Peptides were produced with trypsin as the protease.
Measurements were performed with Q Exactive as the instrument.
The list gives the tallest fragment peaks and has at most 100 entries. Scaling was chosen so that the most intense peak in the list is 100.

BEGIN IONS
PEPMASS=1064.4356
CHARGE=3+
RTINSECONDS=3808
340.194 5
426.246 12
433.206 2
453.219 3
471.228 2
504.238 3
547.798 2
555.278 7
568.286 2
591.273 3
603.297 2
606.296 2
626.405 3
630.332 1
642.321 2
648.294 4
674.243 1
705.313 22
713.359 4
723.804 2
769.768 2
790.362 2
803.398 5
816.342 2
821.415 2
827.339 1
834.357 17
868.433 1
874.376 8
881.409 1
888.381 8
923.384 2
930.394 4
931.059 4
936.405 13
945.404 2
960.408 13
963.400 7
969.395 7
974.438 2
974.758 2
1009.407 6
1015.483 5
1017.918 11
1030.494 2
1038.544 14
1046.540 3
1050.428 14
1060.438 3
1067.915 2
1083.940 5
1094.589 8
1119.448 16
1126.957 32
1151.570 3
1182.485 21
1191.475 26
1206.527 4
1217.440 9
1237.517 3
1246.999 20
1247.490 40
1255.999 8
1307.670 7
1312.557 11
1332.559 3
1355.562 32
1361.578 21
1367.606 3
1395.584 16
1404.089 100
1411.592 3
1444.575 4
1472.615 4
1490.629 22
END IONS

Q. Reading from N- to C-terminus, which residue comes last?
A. The residue is arginine (R).

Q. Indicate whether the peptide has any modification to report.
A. Yes, list acetylation on the N-terminus and phosphorylation on S18.

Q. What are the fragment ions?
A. y3 at 433.206; y4 at 504.238; y5 at 591.273; y6 at 648.294; y7 at 705.313; y8 at 834.357; y9 at 963.400; y10 at 1050.428; y11 at 1217.440; y16 2+ at 923.384; y18 2+ at 1009.407; b4 at 471.228; b26 2+ at 1444.575; y8-H2O at 816.342; y9-H2O at 945.404; y11-H3PO4 at 1119.448; y13-H3PO4 at 1361.578; y14-H3PO4 at 1490.629; y16-H3PO4 2+ at 874.376; y18-H3PO4 2+ at 960.408; y19-H3PO4 2+ at 1017.918; y21-H3PO4 2+ at 1126.957; y22-H3PO4 2+ at 1191.475; y25-H3PO4 2+ at 1355.562; y26-H3PO4 2+ at 1404.089; b4-H2O at 453.219; b26-H3PO4 2+ at 1395.584; internal PSLQE at 555.278

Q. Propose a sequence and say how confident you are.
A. {"(ac)-MLPSLQESMDGDEKELES(ph)SEEGGSAEER": "95%"}